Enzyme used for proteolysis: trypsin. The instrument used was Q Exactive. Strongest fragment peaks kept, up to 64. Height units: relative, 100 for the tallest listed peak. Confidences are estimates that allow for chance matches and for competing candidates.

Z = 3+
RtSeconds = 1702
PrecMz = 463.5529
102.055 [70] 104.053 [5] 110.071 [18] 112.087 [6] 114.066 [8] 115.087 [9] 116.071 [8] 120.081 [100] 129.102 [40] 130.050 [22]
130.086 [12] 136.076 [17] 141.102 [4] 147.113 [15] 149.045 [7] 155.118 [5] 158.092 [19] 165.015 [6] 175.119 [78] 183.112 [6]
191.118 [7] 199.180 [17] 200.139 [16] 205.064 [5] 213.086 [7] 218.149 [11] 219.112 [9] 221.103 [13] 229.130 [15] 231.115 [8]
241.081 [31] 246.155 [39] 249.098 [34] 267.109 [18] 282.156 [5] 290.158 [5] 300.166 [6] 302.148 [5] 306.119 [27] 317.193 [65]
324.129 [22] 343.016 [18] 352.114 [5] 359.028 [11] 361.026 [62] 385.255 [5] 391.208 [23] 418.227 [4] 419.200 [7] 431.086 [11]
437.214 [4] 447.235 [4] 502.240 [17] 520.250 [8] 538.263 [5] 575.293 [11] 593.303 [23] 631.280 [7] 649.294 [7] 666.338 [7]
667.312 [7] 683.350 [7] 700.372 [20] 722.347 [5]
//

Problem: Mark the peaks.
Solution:
* 102.055 = a1
* 110.071 = immonium H
* 112.087 = immonium R-17
* 120.081 = immonium F
* 158.092 = y1-17
* 175.119 = y1
* 219.112 = b4^2
* 229.130 = y2-17
* 246.155 = y2
* 249.098 = b2-18
* 267.109 = b2
* 300.166 = y3-17
* 306.119 = b3-18
* 317.193 = y3
* 324.129 = b3
* 419.200 = b4-18
* 437.214 = b4
* 447.235 = y4-17
* 520.250 = b5-18
* 538.263 = b5
* 575.293 = y5-18
* 593.303 = y5
* 649.294 = b6-18
* 722.347 = y6

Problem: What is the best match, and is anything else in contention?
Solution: EHGLTEEEFAAR
Estimated confidence: 99%

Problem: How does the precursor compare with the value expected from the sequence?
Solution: From the calculated m/z, 463.5529, an error of 0.0 ppm follows.

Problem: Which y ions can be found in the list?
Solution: y1, y2, y3, y5 and y6.

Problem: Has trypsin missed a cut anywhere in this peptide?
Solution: None.